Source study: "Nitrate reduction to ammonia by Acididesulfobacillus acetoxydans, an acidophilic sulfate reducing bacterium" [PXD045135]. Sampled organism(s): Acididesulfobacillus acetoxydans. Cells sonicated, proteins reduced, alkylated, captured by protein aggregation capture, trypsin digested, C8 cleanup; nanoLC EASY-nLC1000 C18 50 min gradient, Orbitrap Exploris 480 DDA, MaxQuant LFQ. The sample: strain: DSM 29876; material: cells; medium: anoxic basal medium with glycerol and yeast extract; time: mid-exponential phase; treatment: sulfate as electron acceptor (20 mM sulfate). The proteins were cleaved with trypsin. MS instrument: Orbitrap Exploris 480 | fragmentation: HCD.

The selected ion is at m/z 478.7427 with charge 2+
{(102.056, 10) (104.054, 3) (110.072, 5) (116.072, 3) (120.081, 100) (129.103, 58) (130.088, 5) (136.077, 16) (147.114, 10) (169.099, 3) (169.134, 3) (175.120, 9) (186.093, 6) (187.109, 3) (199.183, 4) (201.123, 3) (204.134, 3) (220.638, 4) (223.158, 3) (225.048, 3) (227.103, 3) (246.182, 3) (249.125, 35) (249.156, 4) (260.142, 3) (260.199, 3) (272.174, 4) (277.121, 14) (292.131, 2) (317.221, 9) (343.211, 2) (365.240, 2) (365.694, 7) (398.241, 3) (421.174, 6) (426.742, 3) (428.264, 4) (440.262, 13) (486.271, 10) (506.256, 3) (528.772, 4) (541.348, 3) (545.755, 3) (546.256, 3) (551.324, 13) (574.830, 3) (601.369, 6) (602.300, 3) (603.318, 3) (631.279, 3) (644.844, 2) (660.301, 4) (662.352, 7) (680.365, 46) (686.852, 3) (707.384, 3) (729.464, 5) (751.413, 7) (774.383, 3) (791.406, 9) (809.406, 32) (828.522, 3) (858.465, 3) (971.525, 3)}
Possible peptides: {"FEEAYGIK": "99%"}
Elemental formula: C45H65N9O14
Intensity explained: 67%
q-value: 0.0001
Protein's organism: Acididesulfobacillus acetoxydans
Measured neutral mass: 955.471 Da
Marked peaks:
102.056 → imm. E
120.081 → imm. F
129.103 → y1-18
130.088 → y1-17
136.077 → imm. Y
147.114 → y1
249.125 → a2
260.199 → y2
277.121 → b2
292.131 → int. AYG
317.221 → y3
421.174 → int. EAYG
551.324 → y5
662.352 → y6-18
680.365 → y6
791.406 → y7-18
809.406 → y7